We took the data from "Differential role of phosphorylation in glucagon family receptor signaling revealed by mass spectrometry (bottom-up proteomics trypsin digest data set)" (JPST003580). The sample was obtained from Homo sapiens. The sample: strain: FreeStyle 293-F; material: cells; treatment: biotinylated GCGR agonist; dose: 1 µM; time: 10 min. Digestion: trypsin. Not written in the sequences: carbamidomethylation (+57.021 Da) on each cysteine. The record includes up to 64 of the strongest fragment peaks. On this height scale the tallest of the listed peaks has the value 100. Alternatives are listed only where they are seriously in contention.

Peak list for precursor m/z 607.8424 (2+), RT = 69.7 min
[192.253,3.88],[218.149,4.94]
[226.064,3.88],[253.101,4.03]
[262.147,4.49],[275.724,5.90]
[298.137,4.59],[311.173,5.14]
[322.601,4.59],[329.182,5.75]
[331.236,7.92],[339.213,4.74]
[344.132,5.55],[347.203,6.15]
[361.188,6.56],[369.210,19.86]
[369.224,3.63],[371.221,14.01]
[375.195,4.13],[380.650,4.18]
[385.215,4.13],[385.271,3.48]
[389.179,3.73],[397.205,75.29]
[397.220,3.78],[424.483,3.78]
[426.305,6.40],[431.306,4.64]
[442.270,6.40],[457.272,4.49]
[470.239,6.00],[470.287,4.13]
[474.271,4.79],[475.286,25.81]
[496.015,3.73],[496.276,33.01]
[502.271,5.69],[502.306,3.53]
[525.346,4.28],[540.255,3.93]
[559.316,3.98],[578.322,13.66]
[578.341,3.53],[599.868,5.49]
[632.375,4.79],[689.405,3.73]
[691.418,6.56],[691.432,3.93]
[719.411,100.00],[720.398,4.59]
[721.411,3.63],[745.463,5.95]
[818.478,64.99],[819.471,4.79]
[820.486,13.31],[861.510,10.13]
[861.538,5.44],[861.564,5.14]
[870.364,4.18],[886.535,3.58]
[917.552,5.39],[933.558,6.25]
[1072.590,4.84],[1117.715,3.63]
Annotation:
y2 218.15
y3 331.24
y5 475.29
y7 719.41
y8 818.48
y9 917.55
b3 298.14
b4 397.21
b5 496.28
y5-H2O 457.27
a4 369.21
int GSLA 329.18
Matches:
  (-17.03)-QSVVVLMGSLAK	0.99
Modified residues: cyclisation to pyroglutamate on the N-terminus
Calculated mass: 1213.6740 Da
Error: -3.1 ppm
Matched intensity: 56%
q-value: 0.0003
From protein: Stalled ribosome sensor GCN1 (GCN1, Q92616)
Position in protein: 1317-1328
Taxon: Homo sapiens
Order taken from the database: Q1-V3, L6-M7, G8-S9, A11-K12